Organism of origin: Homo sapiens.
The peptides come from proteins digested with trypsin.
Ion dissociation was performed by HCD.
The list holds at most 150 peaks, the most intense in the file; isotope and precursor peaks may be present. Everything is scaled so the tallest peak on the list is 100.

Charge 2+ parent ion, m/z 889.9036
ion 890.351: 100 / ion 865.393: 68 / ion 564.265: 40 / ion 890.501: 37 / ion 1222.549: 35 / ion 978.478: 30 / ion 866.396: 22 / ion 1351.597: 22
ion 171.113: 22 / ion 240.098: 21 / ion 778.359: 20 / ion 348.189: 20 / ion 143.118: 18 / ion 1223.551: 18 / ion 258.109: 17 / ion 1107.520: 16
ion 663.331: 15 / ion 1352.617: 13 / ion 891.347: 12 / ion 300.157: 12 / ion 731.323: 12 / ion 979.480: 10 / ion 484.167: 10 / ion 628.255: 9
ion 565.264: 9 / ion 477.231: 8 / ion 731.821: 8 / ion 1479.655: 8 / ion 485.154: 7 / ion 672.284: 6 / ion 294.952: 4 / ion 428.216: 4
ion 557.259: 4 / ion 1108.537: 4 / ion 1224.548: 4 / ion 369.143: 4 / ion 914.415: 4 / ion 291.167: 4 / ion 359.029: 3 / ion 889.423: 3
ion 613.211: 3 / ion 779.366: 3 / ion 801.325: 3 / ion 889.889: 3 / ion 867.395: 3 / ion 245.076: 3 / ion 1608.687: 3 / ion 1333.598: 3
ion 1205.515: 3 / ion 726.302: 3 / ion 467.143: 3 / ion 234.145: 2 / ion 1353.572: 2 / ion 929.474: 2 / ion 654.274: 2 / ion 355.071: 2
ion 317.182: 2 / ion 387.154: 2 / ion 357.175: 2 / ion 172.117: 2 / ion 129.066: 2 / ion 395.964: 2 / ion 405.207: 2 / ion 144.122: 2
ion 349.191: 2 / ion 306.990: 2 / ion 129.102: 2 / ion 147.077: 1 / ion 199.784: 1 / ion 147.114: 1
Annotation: 147.114 is y1 +K; 234.145 is y2 +S; 291.167 is y3 +G; 348.189 is y4 +G; 477.231 is y5 +Q[Deamidated]; 564.265 is y6 +S; 663.331 is y7 +V; 778.359 is y8 +D; 865.393 is y9 +S; 978.478 is y10 +L; 1107.520 is y11 +E; 1222.549 is y12 +D; 1351.597 is y13 +E; 1479.655 is y14 +Q; 1608.687 is y15 +E; 171.113 is b2 +AV; 300.157 is b3 +E; 428.216 is b4 +Q; 557.259 is b5 +E; 672.284 is b6 +D; 801.325 is b7 +E; 914.415 is b8 +L; 129.102 is y1-H2O; 1205.515 is y12-NH3; 731.323 is y14-H2O^2; 654.274 is b6-H2O; 143.118 is a2; 240.098 is internal EQ-H2O; 245.076 is internal ED; 258.109 is internal EQ; 369.143 is internal EQE-H2O; 387.154 is internal EQE; 144.122 is a2 M+1; 172.117 is b2 M+1; 349.191 is y4 M+1; 565.264 is y6 M+1; 731.821 is y14-H2O^2 M+1; 779.366 is y8 M+1; 866.396 is y9 M+1; 867.395 is y9 M+2; 979.480 is y10 M+1; 1223.551 is y12 M+1; 1224.548 is y12 M+2
Putative peptide: AVEQEDELSDVSQ[Deamidated]GGSK, 99%
Modifications: deamidation on Q13
Error: +4.1 ppm
Intensity explained: 68%
Bonds covered: 15 of 16
Taxon: Homo sapiens
Order not fixed by the main ion series: A1-V2